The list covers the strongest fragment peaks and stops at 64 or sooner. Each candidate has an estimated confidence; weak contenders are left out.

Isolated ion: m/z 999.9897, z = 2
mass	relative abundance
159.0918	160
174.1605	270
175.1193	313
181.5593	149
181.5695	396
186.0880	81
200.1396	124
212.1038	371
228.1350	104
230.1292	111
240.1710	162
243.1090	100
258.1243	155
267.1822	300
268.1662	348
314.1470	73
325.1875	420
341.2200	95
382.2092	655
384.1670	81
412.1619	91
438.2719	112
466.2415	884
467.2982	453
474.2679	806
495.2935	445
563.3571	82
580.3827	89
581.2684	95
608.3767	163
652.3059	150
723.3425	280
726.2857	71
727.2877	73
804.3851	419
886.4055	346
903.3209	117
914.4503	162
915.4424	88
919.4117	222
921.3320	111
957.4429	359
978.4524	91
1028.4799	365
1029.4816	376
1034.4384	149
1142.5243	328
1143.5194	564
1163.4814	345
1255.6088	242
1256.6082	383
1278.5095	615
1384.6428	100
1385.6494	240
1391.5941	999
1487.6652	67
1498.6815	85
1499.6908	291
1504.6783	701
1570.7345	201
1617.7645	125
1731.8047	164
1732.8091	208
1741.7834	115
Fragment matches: 1391.5941 y12, 474.2679 y4, 1504.6783 y13, 382.2092 b3, 1278.5095 y11, 467.2982 a4, 495.2935 b4, 325.1875 internal PNI, 804.3851 y7, 268.1662 b2, 1163.4814 y10, 175.1193 y1, 919.4117 y8, 1732.8091 y15 isotope, 1731.8047 y15, 608.3767 b5, 240.1710 a2, 1034.4384 y9, 1617.7645 y14, 438.2719 internal PNII, 341.2200 internal NII, 580.3827 a5, 1487.6652 y13-NH3
First choice: K(+42.01)PNIILDEDDTNDGIER
How sure: almost certain
Close rivals: none
Modifications: acetylation on K1
Molecular formula: C83H135N23O34
Calculated mass: 1997.9542 Da
Precursor mass error: +5.3 ppm
Backbone bonds with an ion: 11 of 16
Protein match: DNA-directed RNA polymerase III subunit RPC7 (RPC31, P17890)
Residues: 91-107
Species: Saccharomyces cerevisiae
Stretches of unproven order: K1-P2, T11-D13, G14-E16

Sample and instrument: Source species: Saccharomyces cerevisiae. The sample: material: cells; medium: medium lacking leucine and uracil. enzyme=trypsin. MS2 spectra: HCD, acquired on Orbitrap Eclipse.